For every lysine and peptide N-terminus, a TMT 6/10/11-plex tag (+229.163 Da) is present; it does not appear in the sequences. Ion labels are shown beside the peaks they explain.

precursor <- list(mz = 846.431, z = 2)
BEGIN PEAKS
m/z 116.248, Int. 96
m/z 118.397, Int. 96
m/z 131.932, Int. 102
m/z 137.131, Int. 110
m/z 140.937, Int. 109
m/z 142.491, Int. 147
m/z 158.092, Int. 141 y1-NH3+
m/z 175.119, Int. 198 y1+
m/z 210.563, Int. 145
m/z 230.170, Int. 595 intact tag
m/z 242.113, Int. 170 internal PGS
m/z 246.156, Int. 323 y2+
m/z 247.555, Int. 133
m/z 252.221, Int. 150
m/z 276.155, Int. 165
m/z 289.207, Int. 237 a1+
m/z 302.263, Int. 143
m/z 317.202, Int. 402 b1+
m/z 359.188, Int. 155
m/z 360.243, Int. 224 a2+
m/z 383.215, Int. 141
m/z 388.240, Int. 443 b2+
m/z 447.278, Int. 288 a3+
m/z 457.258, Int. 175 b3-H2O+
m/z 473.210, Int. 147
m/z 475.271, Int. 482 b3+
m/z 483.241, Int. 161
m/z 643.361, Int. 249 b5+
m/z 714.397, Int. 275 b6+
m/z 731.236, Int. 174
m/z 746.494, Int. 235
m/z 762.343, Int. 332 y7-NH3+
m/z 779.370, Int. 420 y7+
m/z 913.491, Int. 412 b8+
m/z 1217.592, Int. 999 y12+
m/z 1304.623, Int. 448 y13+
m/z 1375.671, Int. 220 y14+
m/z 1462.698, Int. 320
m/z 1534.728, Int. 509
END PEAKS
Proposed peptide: SASPAAAQPGSYEAR
Confidence: very strong, 99%
Modified residues: only the fixed ones; Explained intensity: 68%; Bonds covered: 8 of 14; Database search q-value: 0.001; Precursor neutral mass: 1690.847 Da

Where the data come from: Organism(s): Canis lupus familiaris. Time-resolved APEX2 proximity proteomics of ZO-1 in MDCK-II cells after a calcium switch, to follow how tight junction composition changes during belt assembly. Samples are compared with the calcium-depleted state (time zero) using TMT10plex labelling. The sample: strain: MDCK-II. Protease: trypsin. The instrument used was Orbitrap Fusion Lumos.